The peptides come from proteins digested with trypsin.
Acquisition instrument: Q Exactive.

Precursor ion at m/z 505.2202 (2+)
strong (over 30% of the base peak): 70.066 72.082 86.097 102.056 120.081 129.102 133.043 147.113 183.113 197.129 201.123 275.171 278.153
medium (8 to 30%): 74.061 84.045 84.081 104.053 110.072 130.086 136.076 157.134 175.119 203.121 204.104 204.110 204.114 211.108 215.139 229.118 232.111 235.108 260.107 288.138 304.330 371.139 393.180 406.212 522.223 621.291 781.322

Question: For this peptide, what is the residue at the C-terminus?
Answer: Lysine, i.e. K.

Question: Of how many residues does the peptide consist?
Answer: 8 amino acid residues.

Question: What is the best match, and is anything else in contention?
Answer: EVC(cam)VEDMK, probability 99%

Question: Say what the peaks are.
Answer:
imm(V): 72.082
imm(E-H2O): 84.045
imm(K-NH3): 84.081
a1: 102.056
imm(M): 104.053
y1-H2O: 129.102
y1-NH3: 130.086
imm(C(cam)): 133.043
y1: 147.113
a2: 201.123
b2-H2O: 211.108
b2: 229.118
y2: 278.153
b3-H2O: 371.139
y3: 393.180
y4: 522.223
y5: 621.291
y6: 781.322